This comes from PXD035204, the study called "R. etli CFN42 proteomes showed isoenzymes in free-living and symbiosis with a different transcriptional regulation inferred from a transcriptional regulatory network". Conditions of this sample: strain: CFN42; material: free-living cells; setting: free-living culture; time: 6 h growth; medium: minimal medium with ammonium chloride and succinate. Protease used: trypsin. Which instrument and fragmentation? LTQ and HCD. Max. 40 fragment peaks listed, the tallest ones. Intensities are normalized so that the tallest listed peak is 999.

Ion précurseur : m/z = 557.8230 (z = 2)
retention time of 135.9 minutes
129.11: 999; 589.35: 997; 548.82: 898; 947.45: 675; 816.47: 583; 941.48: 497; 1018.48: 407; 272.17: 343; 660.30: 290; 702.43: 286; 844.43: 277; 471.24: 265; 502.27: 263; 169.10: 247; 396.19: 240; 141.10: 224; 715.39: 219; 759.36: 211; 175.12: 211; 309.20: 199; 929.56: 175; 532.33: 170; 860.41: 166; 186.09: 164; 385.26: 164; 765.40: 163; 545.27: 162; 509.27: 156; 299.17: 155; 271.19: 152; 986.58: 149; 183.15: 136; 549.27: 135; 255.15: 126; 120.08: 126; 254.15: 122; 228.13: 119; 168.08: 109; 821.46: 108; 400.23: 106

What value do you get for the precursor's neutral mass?
The neutral mass is 1113.631 Da, from (m/z − 1.00728) × 2.

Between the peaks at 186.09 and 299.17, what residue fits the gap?
The gap comes to 113.08. The residue that fits is leucine or isoleucine (L/I), residue mass 113.08.

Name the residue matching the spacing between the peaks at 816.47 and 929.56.
Spacing 113.09 -> leucine or isoleucine (L/I), residue mass 113.08.

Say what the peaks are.
120.08 is immonium F, 168.08 is b2-H2O, 175.12 is y1, 186.09 is b2, 228.13 is internal-IN, 255.15 is y2-NH3, 272.17 is y2, 299.17 is b3, 385.26 is y3, 396.19 is b4-NH3, 400.23 is y7-NH3^2+, 509.27 is b5-NH3, 532.33 is y4, 548.82 is prec-H2O^2+, 589.35 is y5, 702.43 is y6, 816.47 is y7, 929.56 is y8, 986.58 is y9

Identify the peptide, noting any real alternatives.
QGINLGFLPR [very strong, 99%]

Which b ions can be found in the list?
b2 and b3.